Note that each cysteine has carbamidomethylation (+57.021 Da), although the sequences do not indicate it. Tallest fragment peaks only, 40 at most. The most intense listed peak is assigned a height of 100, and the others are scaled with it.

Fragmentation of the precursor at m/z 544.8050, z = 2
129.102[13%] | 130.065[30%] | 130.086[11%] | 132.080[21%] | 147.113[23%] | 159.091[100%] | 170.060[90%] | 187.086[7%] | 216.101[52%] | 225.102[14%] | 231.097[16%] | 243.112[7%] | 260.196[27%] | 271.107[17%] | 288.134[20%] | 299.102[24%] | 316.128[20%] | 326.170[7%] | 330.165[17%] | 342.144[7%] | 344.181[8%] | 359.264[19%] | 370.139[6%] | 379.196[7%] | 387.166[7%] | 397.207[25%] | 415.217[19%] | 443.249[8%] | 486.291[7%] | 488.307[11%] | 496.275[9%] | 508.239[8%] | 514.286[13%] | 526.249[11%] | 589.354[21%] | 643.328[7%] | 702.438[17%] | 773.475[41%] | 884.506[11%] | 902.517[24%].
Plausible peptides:
1. WEALTEVLK (99%)
Elemental formula: C51H81N11O15; Theoretical neutral mass: 1087.5914 Da; Mass error: +3.8 ppm; Source protein: DNA repair endonuclease XPF (ERCC4, Q92889); Residues the ladder does not order: none
Fragment assignments:
129.102[13%] y1-H2O | 130.065[30%] unassigned | 130.086[11%] y1-NH3 | 132.080[21%] unassigned | 147.113[23%] y1 | 159.091[100%] imm(W) | 170.060[90%] unassigned | 187.086[7%] unassigned | 216.101[52%] unassigned | 225.102[14%] unassigned | 231.097[16%] internal TE | 243.112[7%] unassigned | 260.196[27%] y2 | 271.107[17%] unassigned | 288.134[20%] a2 | 299.102[24%] unassigned | 316.128[20%] b2 | 326.170[7%] internal LTE-H2O | 330.165[17%] internal TEV | 342.144[7%] unassigned | 344.181[8%] internal LTE | 359.264[19%] y3 | 370.139[6%] unassigned | 379.196[7%] unassigned | 387.166[7%] b3 | 397.207[25%] unassigned | 415.217[19%] internal EALT | 443.249[8%] y8-NH3^2 | 486.291[7%] unassigned | 488.307[11%] y4 | 496.275[9%] unassigned | 508.239[8%] unassigned | 514.286[13%] unassigned | 526.249[11%] unassigned | 589.354[21%] y5 | 643.328[7%] unassigned | 702.438[17%] y6 | 773.475[41%] y7 | 884.506[11%] y8-H2O | 902.517[24%] y8.

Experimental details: The sample was prepared from Homo sapiens. The sample: clinical group: histologically normal; time: adult; material: CD8+ T cells; extract: basic reversed-phase peptide fractionation; method: basic reversed-phase fractionation, LTQ Orbitrap Elite; fraction: 24. The digest was prepared with trypsin. MS2 fragmentation method: HCD.